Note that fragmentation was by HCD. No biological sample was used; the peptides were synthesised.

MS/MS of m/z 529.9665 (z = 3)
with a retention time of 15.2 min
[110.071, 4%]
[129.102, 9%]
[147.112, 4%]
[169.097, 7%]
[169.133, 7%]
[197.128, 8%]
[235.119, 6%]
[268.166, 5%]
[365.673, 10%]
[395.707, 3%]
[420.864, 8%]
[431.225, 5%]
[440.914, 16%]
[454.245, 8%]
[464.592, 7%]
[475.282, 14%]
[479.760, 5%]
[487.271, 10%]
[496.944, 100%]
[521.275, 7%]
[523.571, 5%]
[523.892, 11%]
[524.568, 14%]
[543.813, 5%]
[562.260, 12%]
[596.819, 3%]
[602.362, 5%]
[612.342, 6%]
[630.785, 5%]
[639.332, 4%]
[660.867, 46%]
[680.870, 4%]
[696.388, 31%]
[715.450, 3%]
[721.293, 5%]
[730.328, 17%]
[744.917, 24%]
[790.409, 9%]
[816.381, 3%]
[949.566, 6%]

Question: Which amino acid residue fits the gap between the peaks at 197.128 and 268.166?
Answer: The step is 71.038; alanine (A) has residue mass 71.037 and matches it.

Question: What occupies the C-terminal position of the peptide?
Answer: K = lysine.

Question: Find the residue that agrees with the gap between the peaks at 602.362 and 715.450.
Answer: For a gap of 113.088, the match is leucine or isoleucine (L/I), with residue mass 113.084.

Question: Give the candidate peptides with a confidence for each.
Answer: VPAPHHPHLLEGRK (prob. 0.99)

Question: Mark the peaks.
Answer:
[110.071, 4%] imm. H
[129.102, 9%] y1-H2O
[147.112, 4%] y1
[169.097, 7%] unassigned
[169.133, 7%] a2
[197.128, 8%] b2
[235.119, 6%] unassigned
[268.166, 5%] b3
[365.673, 10%] unassigned
[395.707, 3%] unassigned
[420.864, 8%] unassigned
[431.225, 5%] unassigned
[440.914, 16%] y11^3
[454.245, 8%] unassigned
[464.592, 7%] y12^3
[475.282, 14%] y8^2
[479.760, 5%] unassigned
[487.271, 10%] unassigned
[496.944, 100%] y13^3
[521.275, 7%] unassigned
[523.571, 5%] unassigned
[523.892, 11%] unassigned
[524.568, 14%] unassigned
[543.813, 5%] y9^2
[562.260, 12%] unassigned
[596.819, 3%] unassigned
[602.362, 5%] y5
[612.342, 6%] y10^2
[630.785, 5%] unassigned
[639.332, 4%] b6
[660.867, 46%] y11^2
[680.870, 4%] unassigned
[696.388, 31%] y12^2
[715.450, 3%] y6
[721.293, 5%] unassigned
[730.328, 17%] unassigned
[744.917, 24%] y13^2
[790.409, 9%] unassigned
[816.381, 3%] unassigned
[949.566, 6%] y8